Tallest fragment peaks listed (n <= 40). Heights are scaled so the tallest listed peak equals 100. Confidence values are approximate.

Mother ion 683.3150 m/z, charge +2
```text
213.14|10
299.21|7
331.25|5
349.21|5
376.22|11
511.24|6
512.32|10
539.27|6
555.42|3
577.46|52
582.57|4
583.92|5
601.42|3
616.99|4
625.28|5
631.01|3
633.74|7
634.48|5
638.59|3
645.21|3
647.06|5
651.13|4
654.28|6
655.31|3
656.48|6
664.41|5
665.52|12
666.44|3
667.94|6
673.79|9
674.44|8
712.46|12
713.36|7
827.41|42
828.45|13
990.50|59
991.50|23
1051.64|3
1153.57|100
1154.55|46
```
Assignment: VLYYDSIM(diox)SDK (90%)
Modifications: dioxidation on M8
Elemental formula: C60H92N12O22S
Calculated monoisotopic mass: 1364.6170 Da
Error: -1.1 ppm
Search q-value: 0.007
Marked peaks:
349.21	y3
512.32	y4
625.28	y5
712.46	y6
827.41	y7
990.50	y8
1153.57	y9
577.46	y9^2
633.74	y10^2
213.14	b2
376.22	b3
539.27	b4
654.28	b5
331.25	y3-18
511.24	a4
674.44	parent-18^2
655.31	b5 isotope
828.45	y7 isotope
991.50	y8 isotope
1154.55	y9 isotope

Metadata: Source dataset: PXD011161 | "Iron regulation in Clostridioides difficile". The sample under study is from Clostridioides difficile 050-P50-2011. Sample conditions: material: cells (cytoplasmic proteome); genotype: wild type; treatment: high iron; dose: 15 µM iron; time: exponential growth phase; medium: Clostridium difficile minimal medium (CDMM). Digestion: trypsin. Spectra were recorded on LTQ Orbitrap Elite using CID fragmentation. Fragment m/z values are accurate only to about 0.5.